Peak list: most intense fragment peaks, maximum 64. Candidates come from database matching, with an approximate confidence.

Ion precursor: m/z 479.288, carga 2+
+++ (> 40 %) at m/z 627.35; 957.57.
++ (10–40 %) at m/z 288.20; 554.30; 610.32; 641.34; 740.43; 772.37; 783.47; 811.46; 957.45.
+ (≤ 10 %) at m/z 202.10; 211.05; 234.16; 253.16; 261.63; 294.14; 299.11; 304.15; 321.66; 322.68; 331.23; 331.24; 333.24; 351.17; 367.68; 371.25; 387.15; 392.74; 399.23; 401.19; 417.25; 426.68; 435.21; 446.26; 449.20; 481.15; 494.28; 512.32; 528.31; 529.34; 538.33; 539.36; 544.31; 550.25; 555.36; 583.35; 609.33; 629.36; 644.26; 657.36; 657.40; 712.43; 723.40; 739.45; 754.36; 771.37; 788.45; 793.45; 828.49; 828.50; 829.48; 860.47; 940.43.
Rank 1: RLELDIAK, probability 98%
Modifications: none | Chemical formula: C42H76N12O13 | Bond coverage: 5 of 7 | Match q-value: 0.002 | From protein: histidine kinase (CCNA_02587, A0A0H3CAX2) | Position in protein: 215-222 | Taxon: Caulobacter vibrioides | Neutral mass: 956.561 Da
Labelled peaks: b2-NH3+ 253.16, y3+ 331.24, b3+ 399.23, y4+ 446.26, b4+ 512.32, b5-H2O+ 609.33, b5-NH3+ 610.32, b5+ 627.35, a6+ 712.43, b6-NH3+ 723.40, b6+ 740.43, y7-H2O+ 783.47, b7+ 811.46, prec+ 957.57

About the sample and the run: Sample origin: Caulobacter vibrioides NA1000. Sample details: strain: NA1000; material: whole cells. For digestion, trypsin was used. The peptides were measured on timsTOF Pro.